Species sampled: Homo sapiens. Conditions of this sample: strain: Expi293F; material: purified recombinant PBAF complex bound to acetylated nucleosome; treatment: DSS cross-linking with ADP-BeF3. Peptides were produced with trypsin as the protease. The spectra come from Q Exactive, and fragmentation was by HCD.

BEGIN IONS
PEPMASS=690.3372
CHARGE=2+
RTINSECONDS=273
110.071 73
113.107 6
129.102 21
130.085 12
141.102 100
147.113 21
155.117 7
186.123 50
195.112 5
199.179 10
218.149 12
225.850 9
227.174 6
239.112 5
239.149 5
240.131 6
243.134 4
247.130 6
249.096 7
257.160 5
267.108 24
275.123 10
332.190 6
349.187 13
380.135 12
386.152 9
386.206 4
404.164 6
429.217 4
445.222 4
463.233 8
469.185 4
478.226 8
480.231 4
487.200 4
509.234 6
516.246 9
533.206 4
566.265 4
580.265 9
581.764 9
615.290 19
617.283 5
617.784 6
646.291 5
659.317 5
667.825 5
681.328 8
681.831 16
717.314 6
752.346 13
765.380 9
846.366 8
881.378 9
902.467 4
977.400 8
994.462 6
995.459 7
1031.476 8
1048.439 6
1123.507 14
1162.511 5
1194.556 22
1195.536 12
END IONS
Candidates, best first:
- K[+57.0215]AEIEHHEMAK - about even
- [+57.0215]-KAEIEHHEMAK - about even
The doubt is over which residue is modified.
Protein match: Protein polybromo-1 (PBRM1, Q86U86)
Location: 284-294
Taxon: Homo sapiens
Neutral mass: 1378.660 Da
Assigned peaks, assuming the first: {"H immonium": 110.071, "internal EH": 267.108, "y10+": 1194.556, "y1-H2O+": 129.102, "y1+": 147.113, "y5+": 615.290, "precursor-NH3++": 681.831, "y9+": 1123.507, "y6+": 752.346, "y3+": 349.187, "y2+": 218.149, "y1-NH3+": 130.085, "internal HH": 275.123, "internal EHH-H2O": 386.152, "b8++": 516.246, "b6+": 765.380, "y7+": 881.378, "b9++": 581.764, "y4+": 478.226, "precursor-H2O++": 681.328, "b8+": 1031.476, "internal EH-H2O": 249.096, "y8+ M+1": 995.459, "y8+": 994.462, "internal EHH": 404.164, "b10++ M+1": 617.784, "internal HH-CO": 247.130, "b2-NH3+": 240.131, "internal EIEH": 509.234, "internal EH-CO": 239.112, "b2+": 257.160, "b2-H2O+": 239.149, "b10++": 617.283, "b9+": 1162.511, "internal EHHE": 533.206, "b3+": 386.206, "internal HEMA": 469.185, "internal EI": 243.134}